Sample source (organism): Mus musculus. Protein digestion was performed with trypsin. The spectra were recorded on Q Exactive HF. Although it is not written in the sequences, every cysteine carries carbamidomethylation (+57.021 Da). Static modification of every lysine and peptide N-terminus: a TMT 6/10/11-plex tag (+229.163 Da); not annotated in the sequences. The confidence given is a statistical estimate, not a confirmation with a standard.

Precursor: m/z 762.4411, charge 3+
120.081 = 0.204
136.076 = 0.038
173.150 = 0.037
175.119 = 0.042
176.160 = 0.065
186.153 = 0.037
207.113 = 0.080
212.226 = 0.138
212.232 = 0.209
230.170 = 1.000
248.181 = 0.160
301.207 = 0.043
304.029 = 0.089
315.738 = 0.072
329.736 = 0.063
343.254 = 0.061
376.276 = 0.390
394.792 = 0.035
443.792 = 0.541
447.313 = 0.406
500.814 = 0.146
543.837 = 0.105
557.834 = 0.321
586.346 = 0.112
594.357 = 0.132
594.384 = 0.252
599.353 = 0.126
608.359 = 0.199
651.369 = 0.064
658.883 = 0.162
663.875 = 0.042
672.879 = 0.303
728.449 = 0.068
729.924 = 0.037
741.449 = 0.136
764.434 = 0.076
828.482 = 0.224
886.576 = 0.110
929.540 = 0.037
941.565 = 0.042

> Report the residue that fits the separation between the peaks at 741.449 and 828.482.
Difference 87.033, in line with serine (S) (residue mass 87.032).

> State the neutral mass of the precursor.
The m/z less the proton mass (1.00728), all multiplied by 3, is 2284.301 Da.

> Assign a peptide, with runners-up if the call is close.
AKLDNNTELSFFAK (firm, 99%)

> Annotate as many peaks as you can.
{"immonium F": 120.08, "intact tag": 230.17, "b1": 301.21, "b2²⁺": 329.74, "y1": 376.28, "b4²⁺": 443.79, "y2": 447.31, "b5²⁺": 500.81, "b6²⁺": 557.83, "y3": 594.38, "b7-H2O²⁺": 599.35, "b7²⁺": 608.36, "b8-H2O²⁺": 663.88, "b8²⁺": 672.88, "y4": 741.45, "y5": 828.48, "b4": 886.58, "y6": 941.57}